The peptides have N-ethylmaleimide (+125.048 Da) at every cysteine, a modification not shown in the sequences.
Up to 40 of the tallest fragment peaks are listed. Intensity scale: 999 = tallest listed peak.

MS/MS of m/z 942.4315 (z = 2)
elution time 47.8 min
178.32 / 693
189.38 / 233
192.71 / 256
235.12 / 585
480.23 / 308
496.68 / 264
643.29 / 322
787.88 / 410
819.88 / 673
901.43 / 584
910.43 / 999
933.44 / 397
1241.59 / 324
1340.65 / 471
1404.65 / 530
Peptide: SGTPHYYLTAEINM[Oxidation]DR
Estimated confidence: 60%
Explained peaks:
1241.59 → y(10)
1404.65 → y(11)
819.88 → y(13)++
480.23 → b(5)
643.29 → b(6)
901.43 → b(8)-H2O
910.43 → precursor-CH4SO++
933.44 → precursor-H2O++
235.12 → int. PH

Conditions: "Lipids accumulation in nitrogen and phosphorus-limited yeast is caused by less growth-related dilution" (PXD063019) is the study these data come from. Organisms in this study: Yarrowia lipolytica and Rhodotorula toruloides. Conditions of this sample: strain: IFO0880; material: cells; method: label-free data-dependent acquisition, Orbitrap Fusion Lumos. Protease for the digest: trypsin. Peptide fragmentation: HCD.